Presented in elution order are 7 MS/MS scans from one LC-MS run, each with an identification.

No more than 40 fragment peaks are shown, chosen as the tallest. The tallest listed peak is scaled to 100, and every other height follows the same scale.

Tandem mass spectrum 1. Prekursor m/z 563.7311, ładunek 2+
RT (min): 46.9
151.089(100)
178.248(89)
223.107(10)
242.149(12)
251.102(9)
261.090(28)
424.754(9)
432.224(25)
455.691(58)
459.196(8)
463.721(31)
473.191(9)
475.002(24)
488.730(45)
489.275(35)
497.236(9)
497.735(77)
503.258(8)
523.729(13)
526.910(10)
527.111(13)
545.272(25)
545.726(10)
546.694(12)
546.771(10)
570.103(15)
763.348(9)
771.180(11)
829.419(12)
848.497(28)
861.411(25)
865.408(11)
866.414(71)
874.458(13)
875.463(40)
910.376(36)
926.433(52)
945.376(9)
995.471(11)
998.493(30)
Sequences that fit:
1) SEM[+15.9949]EMAHLY (85%)
2) another sequence or form (15%)
Formula: C47H71N11O17S2
Bond coverage: 5 of 8
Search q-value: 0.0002
Annotation:
432.224 y3
503.258 y4
763.348 y6
910.376 y7
455.691 y7^2
945.376 b8
473.191 b8^2

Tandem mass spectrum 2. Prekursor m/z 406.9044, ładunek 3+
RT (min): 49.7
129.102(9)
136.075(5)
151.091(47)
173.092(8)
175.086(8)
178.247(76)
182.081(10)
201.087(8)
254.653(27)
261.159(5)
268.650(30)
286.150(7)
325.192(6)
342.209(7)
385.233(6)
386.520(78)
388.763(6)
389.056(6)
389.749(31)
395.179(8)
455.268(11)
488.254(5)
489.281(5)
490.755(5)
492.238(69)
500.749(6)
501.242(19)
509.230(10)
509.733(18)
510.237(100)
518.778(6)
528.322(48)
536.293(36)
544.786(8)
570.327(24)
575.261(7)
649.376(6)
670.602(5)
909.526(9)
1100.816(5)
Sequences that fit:
1) RELHLFLKY (99%)
Formula: C59H91N15O13
Bond coverage: 5 of 8
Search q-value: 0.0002
Annotation:
182.081 y1
570.327 y4
342.209 y5^2
286.150 b2
536.293 b4
268.650 b4^2
649.376 b5
325.192 b5^2
909.526 b7
455.268 b7^2
136.075 immonium Y

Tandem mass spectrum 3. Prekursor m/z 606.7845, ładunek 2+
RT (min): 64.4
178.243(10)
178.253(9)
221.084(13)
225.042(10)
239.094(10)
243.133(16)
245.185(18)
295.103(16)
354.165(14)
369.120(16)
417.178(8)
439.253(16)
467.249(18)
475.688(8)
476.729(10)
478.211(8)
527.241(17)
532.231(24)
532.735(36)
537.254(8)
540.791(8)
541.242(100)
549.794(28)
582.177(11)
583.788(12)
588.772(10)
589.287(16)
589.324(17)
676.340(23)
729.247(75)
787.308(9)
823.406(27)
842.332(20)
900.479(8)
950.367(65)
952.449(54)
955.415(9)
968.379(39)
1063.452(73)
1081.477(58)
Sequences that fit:
1) EYM[+15.9949]EHVYLI (90%)
Formula: C56H81N11O17S
Bond coverage: 2 of 8
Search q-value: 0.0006
Annotation:
245.185 y2
968.379 b7
1081.477 b8
541.242 b8^2
787.308 b6-H2O
950.367 b7-H2O
475.688 b7-H2O^2
1063.452 b8-H2O
532.231 b8-H2O^2
Likely co-fragmented peptide: RYLNEFEEL, 2+, precursor 606.80. Ions: y4 537.254, b5 676.340, b6 823.406, b7 952.449

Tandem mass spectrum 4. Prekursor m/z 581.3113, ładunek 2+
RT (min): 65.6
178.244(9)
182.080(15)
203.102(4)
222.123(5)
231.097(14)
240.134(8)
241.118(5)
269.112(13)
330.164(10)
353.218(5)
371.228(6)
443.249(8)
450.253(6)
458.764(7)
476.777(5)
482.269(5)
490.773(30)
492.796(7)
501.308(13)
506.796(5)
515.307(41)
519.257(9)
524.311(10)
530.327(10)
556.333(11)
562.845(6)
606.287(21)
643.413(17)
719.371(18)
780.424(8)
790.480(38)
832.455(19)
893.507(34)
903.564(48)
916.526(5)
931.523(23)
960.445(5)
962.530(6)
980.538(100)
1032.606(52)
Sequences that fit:
1) TEVLLSHLSY (99%)
Formula: C53H84N12O17
Bond coverage: 8 of 9
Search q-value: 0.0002
Annotation:
182.080 y1
269.112 y2
519.257 y4
606.287 y5
719.371 y6
832.455 y7
931.523 y8
231.097 b2
330.164 b3
443.249 b4
556.333 b5
780.424 b7
893.507 b8
980.538 b9
490.773 b9^2
962.530 b9-H2O
203.102 a2
Likely co-fragmented peptide: KEIFLRELI, 2+, precursor 580.86. Ions: b3 371.228, y4 530.327, y5 643.413, y6 790.480, y7 903.564, b7 916.526, y8 1032.606

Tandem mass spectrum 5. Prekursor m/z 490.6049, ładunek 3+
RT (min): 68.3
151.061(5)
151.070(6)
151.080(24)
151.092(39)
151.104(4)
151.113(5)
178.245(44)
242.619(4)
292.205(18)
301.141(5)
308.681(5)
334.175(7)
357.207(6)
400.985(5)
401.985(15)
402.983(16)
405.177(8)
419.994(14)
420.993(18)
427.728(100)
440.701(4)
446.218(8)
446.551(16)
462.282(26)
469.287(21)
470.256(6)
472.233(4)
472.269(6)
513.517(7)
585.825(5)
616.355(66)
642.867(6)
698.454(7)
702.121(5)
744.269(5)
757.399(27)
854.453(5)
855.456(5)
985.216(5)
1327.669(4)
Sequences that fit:
1) RALQFPPEGWLR (90%)
Formula: C69H104N20O16
Bond coverage: 4 of 11
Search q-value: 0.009
Annotation:
757.399 y6
854.453 y7
427.728 y7^2
469.287 b4
616.355 b5
308.681 b5^2
357.207 b6^2
470.256 b8^2
855.456 y7 isotope

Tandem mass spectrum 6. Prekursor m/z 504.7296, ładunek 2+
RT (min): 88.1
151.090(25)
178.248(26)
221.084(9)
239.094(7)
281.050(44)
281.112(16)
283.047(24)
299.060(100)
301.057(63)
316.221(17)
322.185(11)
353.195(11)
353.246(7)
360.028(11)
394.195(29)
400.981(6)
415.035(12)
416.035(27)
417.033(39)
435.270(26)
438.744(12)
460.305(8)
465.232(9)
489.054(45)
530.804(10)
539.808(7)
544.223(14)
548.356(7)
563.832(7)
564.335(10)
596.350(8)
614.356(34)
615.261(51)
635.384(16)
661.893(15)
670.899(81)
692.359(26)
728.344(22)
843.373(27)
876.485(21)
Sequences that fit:
1) DEIDAALDF (99%)
Formula: C44H65N9O18
Bond coverage: 4 of 8
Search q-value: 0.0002
Annotation:
281.112 y2
394.195 y3
465.232 y4
544.223 b5
615.261 b6
728.344 b7
843.373 b8

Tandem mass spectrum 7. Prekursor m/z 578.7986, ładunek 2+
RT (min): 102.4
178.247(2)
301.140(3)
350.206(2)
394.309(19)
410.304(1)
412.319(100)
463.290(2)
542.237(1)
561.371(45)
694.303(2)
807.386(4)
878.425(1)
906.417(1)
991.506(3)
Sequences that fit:
1) SYSQDLIALF (90%)
Formula: C54H81N11O17
Bond coverage: 4 of 9
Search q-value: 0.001
Annotation:
350.206 y3
463.290 y4
694.303 b6
807.386 b7
878.425 b8
991.506 b9

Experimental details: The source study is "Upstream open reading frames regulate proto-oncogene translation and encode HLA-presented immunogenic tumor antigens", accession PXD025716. The biological material was derived from Homo sapiens. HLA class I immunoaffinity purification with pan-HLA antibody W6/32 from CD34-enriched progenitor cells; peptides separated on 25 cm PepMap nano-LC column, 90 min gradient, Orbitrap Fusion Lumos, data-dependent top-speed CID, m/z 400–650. The sample: material: CD34-enriched hematopoietic progenitor cells from mobilized blood; clinical group: benign (no hematological malignancy); extract: HLA class I peptides (W6/32 immunoaffinity); method: nano-LC-MS/MS, Orbitrap Fusion Lumos, CID, positive. Protease: none. Fragmentation technique: CID.